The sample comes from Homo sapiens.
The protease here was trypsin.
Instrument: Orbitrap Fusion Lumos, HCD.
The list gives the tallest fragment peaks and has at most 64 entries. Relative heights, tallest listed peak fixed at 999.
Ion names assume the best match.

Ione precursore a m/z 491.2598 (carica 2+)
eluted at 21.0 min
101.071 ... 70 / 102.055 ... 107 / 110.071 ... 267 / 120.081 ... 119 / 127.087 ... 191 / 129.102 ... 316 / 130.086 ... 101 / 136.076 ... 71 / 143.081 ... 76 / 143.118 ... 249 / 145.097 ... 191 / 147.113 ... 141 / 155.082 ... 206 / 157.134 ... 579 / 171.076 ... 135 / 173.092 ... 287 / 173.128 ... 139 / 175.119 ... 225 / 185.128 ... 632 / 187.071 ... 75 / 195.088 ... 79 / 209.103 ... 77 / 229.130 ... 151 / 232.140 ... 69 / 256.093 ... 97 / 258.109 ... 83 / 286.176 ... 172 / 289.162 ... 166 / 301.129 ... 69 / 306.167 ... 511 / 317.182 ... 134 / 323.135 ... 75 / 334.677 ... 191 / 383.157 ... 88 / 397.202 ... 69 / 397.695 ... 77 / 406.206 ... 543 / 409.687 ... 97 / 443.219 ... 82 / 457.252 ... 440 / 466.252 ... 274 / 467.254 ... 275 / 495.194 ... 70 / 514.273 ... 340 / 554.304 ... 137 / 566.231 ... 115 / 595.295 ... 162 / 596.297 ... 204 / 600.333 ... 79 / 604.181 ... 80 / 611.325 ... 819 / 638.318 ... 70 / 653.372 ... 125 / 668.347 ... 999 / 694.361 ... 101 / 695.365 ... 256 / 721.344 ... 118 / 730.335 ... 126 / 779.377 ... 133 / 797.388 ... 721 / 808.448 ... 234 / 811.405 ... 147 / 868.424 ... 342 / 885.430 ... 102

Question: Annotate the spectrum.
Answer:
E immonium	102.055
internal GP-CO	127.087
internal GP	155.082
a2	157.134
y1	175.119
b2	185.128
internal EG	187.071
y5++	229.130
y2	232.140
internal AEG	258.109
a3	286.176
y3	289.162
y7++	306.167
y8++	334.677
y5	457.252
y6	514.273
y7	611.325
y8	668.347
y9-H2O	779.377
y9	797.388
y10	868.424

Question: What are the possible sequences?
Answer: LAEGPGPAGGR [99%]

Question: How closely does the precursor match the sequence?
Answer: Calculation gives m/z 491.2592, hence an error of +1.1 ppm.

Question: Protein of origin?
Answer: Meteorin (METRN, Q9UJH8), residues 107 to 117.

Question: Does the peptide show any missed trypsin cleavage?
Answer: None present.

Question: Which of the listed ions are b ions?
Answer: b2.